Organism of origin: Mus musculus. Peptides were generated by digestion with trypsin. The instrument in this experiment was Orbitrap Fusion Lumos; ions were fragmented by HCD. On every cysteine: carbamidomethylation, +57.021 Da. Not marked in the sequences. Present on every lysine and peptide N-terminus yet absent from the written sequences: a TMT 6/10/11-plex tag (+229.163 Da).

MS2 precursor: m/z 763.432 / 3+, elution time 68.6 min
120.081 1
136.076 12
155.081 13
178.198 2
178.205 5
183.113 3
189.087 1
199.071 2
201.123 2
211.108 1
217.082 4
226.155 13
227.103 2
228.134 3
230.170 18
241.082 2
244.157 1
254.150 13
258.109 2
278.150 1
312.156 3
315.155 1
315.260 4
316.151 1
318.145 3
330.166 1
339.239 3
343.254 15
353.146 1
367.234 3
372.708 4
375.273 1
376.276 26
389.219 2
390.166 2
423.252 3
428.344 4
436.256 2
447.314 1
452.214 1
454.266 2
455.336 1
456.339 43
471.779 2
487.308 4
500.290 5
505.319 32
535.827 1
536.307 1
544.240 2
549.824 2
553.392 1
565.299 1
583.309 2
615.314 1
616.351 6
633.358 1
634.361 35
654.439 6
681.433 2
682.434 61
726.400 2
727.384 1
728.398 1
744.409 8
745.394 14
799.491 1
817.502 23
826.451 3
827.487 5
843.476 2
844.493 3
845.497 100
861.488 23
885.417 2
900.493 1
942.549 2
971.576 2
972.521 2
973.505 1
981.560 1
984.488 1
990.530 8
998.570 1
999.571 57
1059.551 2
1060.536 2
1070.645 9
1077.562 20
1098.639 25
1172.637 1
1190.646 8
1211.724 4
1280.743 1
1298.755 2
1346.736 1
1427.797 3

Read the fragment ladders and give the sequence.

For the precursor at m/z 763.432 in charge state 3+, the neutral mass is 2287.274 Da.

With water plus a proton (19.018) as the starting point, the y ladder from the C-terminus reads:
y1 376.276: +357.258 = K(+229.16)
y2 505.319: +129.043 = E
y3 634.361: +129.042 = E
y5 861.488: +227.127 = possibly A + R, or L/I + N, or Q + V (order not shown)
y6 990.530: +129.042 = E
y7 1077.562: +87.032 = S
y8 1190.646: +113.084 = L/I
y? 1346.736: +156.090 = possibly R, or G + V (order not shown)
Going from the last y ion to the whole peptide (MH+): 941.55 = an unread stretch

From the N-terminus, the b series, with one proton (1.007) as its origin:
b1 343.254: +342.247 = L/I with the terminal +229.16
b2 456.339: +113.085 = L/I
b3 553.392: +97.053 = P
b4 682.434: +129.042 = E
b5 845.497: +163.063 = Y
b6 942.549: +97.052 = P
b7 999.571: +57.022 = G
b8 1098.639: +99.068 = V
b9 1211.724: +113.085 = L/I
b10 1298.755: +87.031 = S
b11 1427.797: +129.042 = E

Putting the steps together: LLPEYPGVLSE[gap 227.127]EEK. This is not a full sequence. Read L as L or I.

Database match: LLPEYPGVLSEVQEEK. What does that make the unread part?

VQ weighs 227.127, for the gap of 227.127.
The whole peptide comes to 2287.272 Da, against 2287.274 measured.

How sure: 0.99
Explained peaks: b5 (845.497), b4 (682.434), b7 (999.571), b2 (456.339), y3 (634.361), y2 (505.319), y1 (376.276), b8 (1098.639), a5 (817.502), y5 (861.488), y7 (1077.562), tag ion (230.170), b1 (343.254), y4-NH3 (745.394), internal PG (155.081), internal PGV (254.150), immonium Y (136.076), a8 (1070.645), y6 (990.530), y4-H2O (744.409), y8 (1190.646), a4 (654.439), y3-H2O (616.351), b5-H2O (827.487), b9 (1211.724), internal SE (217.082), y4-H2O^2 (372.708), y2-H2O (487.308), a1 (315.260), a2 (428.344), b11 (1427.797), internal YPG (318.145), internal LSE-H2O (312.156), internal PGVL (367.234), internal LS-H2O (183.113), internal VQ (228.134), internal LS (201.123), y6-H2O (972.521), y7-H2O (1059.551), internal QE (258.109), internal PEY (390.166), internal PGVLSE (583.309), internal PE (227.103), y5-H2O (843.476), internal PEYPG (544.240), internal PGVLS (454.266), a7 (971.576), b6 (942.549), y7-NH3 (1060.536), internal SE-H2O (199.071), b10 (1298.755), internal LSE (330.166), b10-H2O (1280.743), y8-H2O (1172.637), internal SE-CO (189.087), internal SEV (316.151), b7-H2O (981.560), y2-H2O^2 (244.157), y10 (1346.736), b3 (553.392)